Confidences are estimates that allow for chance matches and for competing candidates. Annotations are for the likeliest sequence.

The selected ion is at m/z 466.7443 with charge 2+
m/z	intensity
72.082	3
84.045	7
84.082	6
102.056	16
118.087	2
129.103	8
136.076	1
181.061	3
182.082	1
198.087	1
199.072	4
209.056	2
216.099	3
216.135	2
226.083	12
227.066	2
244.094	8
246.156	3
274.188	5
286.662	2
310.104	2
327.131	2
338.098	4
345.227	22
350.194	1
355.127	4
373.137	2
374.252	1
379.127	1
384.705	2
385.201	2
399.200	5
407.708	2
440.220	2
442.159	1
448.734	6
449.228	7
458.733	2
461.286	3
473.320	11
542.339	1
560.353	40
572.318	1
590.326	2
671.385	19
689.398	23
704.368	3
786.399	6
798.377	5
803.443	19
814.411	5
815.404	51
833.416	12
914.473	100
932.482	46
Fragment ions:
118.087,y1 +V
274.188,y2 +R
345.227,y3 +A
473.320,y4 +K
560.353,y5 +S
689.398,y6 +E
803.443,y7 +N
244.094,b2 +EN
373.137,b3 +E
815.404,b7
542.339,y5-18
671.385,y6-18
226.083,b2-18
227.066,b2-17
355.127,b3-18
442.159,b4-18
798.377,b7-17
399.200,b7-18(2+)
102.056,a1
216.099,a2
932.482,precursor
216.135,int SK
72.082,imm(V)
84.045,imm(E-18)
84.082,imm(K-17)
Possible identities:
1. ENESKARV [99%]
PTMs: none; Explained intensity: 62%; Cleavages seen: 7 of 7; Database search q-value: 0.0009; Protein match: Splicing factor 3B subunit 5 (SF3B5, Q9BWJ5); Protein positions: 57-64; Organism: Homo sapiens; Stretches of unproven order: none

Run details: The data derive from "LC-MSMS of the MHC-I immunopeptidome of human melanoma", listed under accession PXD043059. Species of origin: Homo sapiens. The sample: extract: MHC class I immunoprecipitated peptides. Sample preparation did not include digestion with a protease. The experiment used orbitrap as its mass spectrometer.